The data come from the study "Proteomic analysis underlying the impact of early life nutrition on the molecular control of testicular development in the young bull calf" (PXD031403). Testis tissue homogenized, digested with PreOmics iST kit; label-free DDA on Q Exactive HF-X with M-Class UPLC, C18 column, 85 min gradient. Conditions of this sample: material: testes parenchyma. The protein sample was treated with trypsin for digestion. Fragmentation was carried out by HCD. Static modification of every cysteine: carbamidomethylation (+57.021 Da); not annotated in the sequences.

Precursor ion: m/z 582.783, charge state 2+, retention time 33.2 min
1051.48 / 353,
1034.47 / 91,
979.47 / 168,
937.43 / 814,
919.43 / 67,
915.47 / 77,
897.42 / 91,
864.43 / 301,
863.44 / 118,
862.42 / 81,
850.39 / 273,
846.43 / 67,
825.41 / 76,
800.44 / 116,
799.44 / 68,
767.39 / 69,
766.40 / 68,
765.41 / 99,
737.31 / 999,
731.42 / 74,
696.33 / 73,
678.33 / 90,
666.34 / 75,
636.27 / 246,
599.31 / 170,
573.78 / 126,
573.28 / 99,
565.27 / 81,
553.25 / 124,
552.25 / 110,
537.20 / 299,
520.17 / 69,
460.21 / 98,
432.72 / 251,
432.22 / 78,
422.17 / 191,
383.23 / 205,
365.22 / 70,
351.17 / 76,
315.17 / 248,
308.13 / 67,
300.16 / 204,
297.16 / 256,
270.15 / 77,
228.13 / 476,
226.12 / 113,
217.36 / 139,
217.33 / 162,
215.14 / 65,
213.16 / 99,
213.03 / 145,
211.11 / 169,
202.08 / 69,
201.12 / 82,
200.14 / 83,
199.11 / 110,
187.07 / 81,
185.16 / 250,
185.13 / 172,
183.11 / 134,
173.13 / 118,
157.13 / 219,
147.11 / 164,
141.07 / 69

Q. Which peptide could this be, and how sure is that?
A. {"INSITVDN[+0.9840]CK": "almost certain"}

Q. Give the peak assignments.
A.
* 147.11 = y_1
* 173.13 = int. SI-CO
* 183.11 = int. SI-H2O
* 200.14 = a_2
* 201.12 = int. SI
* 202.08 = int. NS
* 211.11 = b_2-NH3
* 215.14 = int. IT
* 228.13 = b_2
* 297.16 = b_3-H2O
* 315.17 = b_3
* 422.17 = y_3
* 460.21 = y_8-H2O^2
* 520.17 = y_4-NH3
* 537.20 = y_4
* 573.78 = prec-H2O^2
* 636.27 = y_5
* 737.31 = y_6
* 850.39 = y_7
* 919.43 = y_8-H2O
* 937.43 = y_8
* 1051.48 = y_9